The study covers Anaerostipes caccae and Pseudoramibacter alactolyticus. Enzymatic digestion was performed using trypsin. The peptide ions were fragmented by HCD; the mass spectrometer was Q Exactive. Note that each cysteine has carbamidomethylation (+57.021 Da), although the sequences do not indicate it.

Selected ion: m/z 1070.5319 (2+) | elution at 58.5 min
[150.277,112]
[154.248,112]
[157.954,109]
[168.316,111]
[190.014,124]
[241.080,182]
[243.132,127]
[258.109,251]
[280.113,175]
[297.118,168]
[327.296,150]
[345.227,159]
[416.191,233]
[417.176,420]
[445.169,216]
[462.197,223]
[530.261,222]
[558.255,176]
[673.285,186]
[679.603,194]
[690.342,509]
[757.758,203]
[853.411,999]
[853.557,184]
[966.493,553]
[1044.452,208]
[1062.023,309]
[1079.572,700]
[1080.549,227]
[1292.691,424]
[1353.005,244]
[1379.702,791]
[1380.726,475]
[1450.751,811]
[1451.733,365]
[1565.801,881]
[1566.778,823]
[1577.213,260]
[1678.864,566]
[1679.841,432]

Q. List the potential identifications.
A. QEGFIDASNVLLYSEELGR
Match confidence: very high, 99%

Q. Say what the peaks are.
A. y3 +LGR (345.227); y6 +SEE (690.342); y7 +Y (853.411); y8 +L (966.493); y9 +L (1079.572); y11 +NV (1292.691); y12 +S (1379.702); y13 +A (1450.751); y14 +D (1565.801); y15 +I (1678.864); b2 +QE (258.109); b4 +GF (462.197); b2-NH3 (241.080); b3-H2O (297.118); b4-NH3 (445.169); b5-NH3 (558.255); b6-NH3 (673.285); b10-NH3 (1044.452); precursor-NH3++ (1062.023); int. EL (243.132)

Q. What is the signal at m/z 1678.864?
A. mz=1678.864; ion=y15; description=the last 15 residues (IDASNVLLYSEELGR), charge 1+

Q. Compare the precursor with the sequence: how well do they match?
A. We calculate m/z 1070.5315, so the error is +0.4 ppm.